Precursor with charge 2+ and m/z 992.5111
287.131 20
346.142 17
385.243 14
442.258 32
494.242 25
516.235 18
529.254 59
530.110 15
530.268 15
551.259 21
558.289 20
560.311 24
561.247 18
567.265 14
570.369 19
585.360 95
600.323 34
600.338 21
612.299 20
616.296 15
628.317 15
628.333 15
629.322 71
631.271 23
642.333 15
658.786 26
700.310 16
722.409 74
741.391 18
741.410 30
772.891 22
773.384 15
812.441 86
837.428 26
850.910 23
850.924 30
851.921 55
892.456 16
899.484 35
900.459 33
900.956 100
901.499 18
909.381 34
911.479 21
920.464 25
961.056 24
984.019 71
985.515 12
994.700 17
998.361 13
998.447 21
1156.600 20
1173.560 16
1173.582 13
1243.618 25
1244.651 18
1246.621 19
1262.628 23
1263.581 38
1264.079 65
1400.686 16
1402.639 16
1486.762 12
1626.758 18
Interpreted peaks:
| m/z | ion |
|---|---|
| 585.360 | y(5) |
| 722.409 | y(6) +H |
| 1243.618 | y(11) |
| 850.924 | y(16)^2 |
| 900.459 | y(17)^2 +V |
| 385.243 | b(4) |
| 442.258 | b(5) +G |
| 628.333 | b(7) +GE |
| 741.410 | b(8) +I |
| 812.441 | b(9) +A |
| 899.484 | b(10) +S |
| 1262.628 | b(13) +TFD |
| 984.019 | prec-NH3^2 |
Possible identities: {"ALVTGGEIASTFDHPELVK": "confident, 99%"}
Modifications: none
Elemental formula: C89H142N22O29
Calculated monoisotopic mass: 1983.0313 Da
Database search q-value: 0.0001
Peptide ends: one end was not made by the enzyme
Order taken from the database: A1-L2, G6-E7, T11-D13, P15-K19

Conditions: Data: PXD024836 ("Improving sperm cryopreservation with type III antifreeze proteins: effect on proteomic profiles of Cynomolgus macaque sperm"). The digesting enzyme was trypsin. The instrument was timsTOF Pro.